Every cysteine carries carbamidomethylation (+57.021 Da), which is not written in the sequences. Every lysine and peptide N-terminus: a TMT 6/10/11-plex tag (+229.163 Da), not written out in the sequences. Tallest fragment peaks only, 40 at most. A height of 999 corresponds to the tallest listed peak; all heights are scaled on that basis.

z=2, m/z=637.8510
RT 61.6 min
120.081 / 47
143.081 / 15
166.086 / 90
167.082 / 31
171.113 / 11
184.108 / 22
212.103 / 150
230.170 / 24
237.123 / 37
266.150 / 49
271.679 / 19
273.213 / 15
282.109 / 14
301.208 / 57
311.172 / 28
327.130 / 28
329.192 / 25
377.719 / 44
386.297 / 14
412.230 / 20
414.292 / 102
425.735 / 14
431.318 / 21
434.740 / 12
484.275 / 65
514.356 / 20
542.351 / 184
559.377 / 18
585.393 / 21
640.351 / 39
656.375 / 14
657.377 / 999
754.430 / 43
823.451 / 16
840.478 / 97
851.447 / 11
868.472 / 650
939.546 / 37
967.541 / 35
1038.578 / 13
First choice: ALQDPNVAAF (almost certain, 99%)
Modifications: only the fixed ones | Molecular formula: C55[13C]4H92N13[15N]O17 | Calculated monoisotopic mass: 1273.6869 Da | Precursor mass error: +0.4 ppm | Share of listed intensity explained: 88% | Bond coverage: 9 of 9 | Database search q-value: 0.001 | Species: Mus musculus | Observed mass: 1273.687 Da | Specificity: one end was not made by the enzyme | Order taken from the database: none
Fragment annotation: 120.081 -> immonium F | 143.081 -> internal-AA | 166.086 -> y1 | 171.113 -> internal-VA | 184.108 -> internal-PN-CO | 212.103 -> internal-PN | 230.170 -> whole tag | 237.123 -> y2 | 273.213 -> a1 | 301.208 -> b1 | 311.172 -> internal-PNV | 327.130 -> internal-DPN | 386.297 -> a2 | 414.292 -> b2 | 514.356 -> a3 | 542.351 -> b3 | 640.351 -> b4-NH3 | 657.377 -> b4 | 754.430 -> b5 | 840.478 -> a6 | 851.447 -> b6-NH3 | 868.472 -> b6 | 939.546 -> a7 | 967.541 -> b7 | 1038.578 -> b8

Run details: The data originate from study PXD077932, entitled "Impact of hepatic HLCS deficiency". This sample is of Mus musculus origin. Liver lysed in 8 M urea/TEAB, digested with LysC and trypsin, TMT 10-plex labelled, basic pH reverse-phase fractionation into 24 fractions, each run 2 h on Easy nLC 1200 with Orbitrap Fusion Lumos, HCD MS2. Experimental condition: run type: fraction series; material: liver; genotype: Hlcs floxed; time: 24 h fasted; tmt mix: eGFP-injected control and iCre-injected Hlcs liver knockout; fraction: 16. The sample was digested using trypsin. For these measurements the instrument was Orbitrap Fusion Lumos and fragmentation was done by HCD.